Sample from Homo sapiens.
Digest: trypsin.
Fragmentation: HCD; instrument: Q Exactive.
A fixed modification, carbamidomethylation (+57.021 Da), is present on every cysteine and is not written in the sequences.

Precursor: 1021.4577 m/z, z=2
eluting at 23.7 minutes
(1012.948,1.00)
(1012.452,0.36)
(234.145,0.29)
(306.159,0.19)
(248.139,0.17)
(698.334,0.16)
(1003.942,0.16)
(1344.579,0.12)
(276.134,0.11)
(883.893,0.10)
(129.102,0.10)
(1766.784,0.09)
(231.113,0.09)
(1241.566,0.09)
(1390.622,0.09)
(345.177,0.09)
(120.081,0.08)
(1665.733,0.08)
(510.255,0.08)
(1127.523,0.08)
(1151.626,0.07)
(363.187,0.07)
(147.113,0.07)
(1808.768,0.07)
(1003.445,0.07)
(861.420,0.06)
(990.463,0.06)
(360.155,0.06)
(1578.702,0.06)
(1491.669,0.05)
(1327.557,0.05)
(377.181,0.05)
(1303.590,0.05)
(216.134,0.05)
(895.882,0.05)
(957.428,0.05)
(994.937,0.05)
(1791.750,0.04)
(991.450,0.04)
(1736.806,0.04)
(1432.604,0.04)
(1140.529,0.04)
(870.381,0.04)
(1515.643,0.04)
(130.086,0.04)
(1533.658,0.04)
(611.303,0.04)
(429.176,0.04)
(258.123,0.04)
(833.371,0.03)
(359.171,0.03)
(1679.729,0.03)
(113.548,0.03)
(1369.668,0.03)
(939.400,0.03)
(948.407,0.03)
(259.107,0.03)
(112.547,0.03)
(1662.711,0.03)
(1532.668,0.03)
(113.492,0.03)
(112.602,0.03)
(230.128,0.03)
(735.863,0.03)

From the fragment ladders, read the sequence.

The 2+ precursor ion, m/z 1021.4577, has neutral mass 2040.901 Da.

y series (read from the C-terminus; start 19.018, water plus a proton):
y1 147.113: +128.095 = K
y2 234.145: +87.032 = S
y3 363.187: +129.042 = E
y4 510.255: +147.068 = F
y5 611.303: +101.048 = T
y6 698.334: +87.031 = S
y8 870.381: +172.047 = maybe D + G; order not shown
y10 1140.529: +270.148 = maybe N + R; order not shown
y11 1303.590: +163.061 = Y
y12 1390.622: +87.032 = S
y13 1491.669: +101.047 = T
y14 1578.702: +87.033 = S
y15 1665.733: +87.031 = S
y16 1766.784: +101.051 = T
What remains between the final y ion and the whole peptide (MH+)? 275.12 = maybe F + Q, or K + M(+15.99); order not shown

Reading from the N-terminal end, the b series starts at a proton (1.007):
b2 276.134: +275.127 = maybe F + Q, or K + M(+15.99); order not shown
b3 377.181: +101.047 = T
b? 1344.579: +967.398 = an unassigned stretch
b? 1532.668: +188.089 = maybe S + T; order not shown
b? 1679.729: +147.061 = F
b? 1808.768: +129.039 = E
Remaining mass between the last b ion and MH+ - H2O: 215.13 = maybe K + S; order not shown

Combined: [275.127 Da]TSSTSY[270.148 Da][172.047 Da]STFESK. These steps give only the mass of each gap.

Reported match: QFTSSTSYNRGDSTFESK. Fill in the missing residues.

275.127 Da is QF, whose residues add up to 275.127.
270.148 Da is NR, whose residues add up to 270.144.
172.047 Da is GD, whose residues add up to 172.048.
Peptide mass: 2040.902 Da (calculated).

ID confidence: secure
Explained peaks:
  147.11 y1
  234.15 y2
  363.19 y3
  510.26 y4
  611.30 y5
  698.33 y6
  870.38 y8
  1140.53 y10
  1303.59 y11
  1390.62 y12
  1491.67 y13
  1578.70 y14
  1665.73 y15
  833.37 y15(2+)
  1766.78 y16
  883.89 y16(2+)
  957.43 y17(2+)
  276.13 b2
  377.18 b3
  1344.58 b12
  1532.67 b14
  1679.73 b15
  1808.77 b16
  948.41 b17(2+)
  129.10 y1-18
  130.09 y1-17
  216.13 y2-18
  345.18 y3-18
  258.12 b2-18
  259.11 b2-17
  359.17 b3-18
  360.16 b3-17
  1327.56 b12-17
  1515.64 b14-17
  1662.71 b15-17
  1791.75 b16-17
  895.88 b16-18(2+)
  939.40 b17-18(2+)
  248.14 a2
  1012.45 p-18(2+)
  1012.95 p-17(2+)
  120.08 Imm-F
  1533.66 b14 13C